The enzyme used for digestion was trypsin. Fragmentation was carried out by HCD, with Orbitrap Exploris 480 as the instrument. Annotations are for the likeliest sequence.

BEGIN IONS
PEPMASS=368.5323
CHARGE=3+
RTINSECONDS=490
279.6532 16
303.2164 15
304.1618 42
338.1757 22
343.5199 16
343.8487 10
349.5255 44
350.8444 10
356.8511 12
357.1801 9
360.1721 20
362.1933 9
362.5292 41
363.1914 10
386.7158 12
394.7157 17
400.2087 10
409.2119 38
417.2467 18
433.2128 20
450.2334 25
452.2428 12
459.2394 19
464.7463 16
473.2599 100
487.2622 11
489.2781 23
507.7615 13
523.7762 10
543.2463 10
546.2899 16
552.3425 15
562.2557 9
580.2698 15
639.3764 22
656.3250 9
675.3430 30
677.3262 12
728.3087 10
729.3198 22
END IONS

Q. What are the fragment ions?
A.
304.1618 y2 +ER
417.2467 y3 +I
546.2899 y4 +E
409.2119 y6++ +RD
473.2599 y7++ +K
349.5255 y8+++ +T
279.6532 b5++
400.2087 y6-H2O++
464.7463 y7-NH3++
362.5292 p-H2O+++

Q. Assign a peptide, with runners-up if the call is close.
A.
  GTKRDEIER (0.99)